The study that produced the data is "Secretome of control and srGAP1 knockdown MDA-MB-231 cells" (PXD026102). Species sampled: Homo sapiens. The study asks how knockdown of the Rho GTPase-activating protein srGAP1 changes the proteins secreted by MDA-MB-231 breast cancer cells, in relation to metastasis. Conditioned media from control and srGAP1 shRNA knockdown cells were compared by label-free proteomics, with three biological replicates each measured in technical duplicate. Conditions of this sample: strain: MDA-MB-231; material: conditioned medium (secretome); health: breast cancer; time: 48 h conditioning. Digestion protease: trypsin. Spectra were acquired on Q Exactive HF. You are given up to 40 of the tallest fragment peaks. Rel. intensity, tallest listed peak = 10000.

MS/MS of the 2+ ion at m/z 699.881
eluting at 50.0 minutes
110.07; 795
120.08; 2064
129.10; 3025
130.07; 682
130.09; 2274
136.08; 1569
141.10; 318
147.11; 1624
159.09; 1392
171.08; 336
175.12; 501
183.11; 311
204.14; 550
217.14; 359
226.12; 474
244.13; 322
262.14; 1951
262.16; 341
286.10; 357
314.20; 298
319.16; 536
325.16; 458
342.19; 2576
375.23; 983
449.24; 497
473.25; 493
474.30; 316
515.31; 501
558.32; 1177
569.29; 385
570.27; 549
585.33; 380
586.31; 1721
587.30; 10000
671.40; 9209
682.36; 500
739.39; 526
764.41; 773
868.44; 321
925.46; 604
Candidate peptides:
* KVM(ox)H(cam)LQDVEVK | less likely, 35%
* none of these | more likely than not, 65%
Observed mass: 1397.747 Da
Assignments: {"imm. H": 110.07, "y(1)-H2O": 129.10, "y(1)-NH3": 130.09, "y(1)": 147.11, "y(3)": 375.23, "y(4)": 474.30, "b(4)": 569.29, "b(7)": 925.46}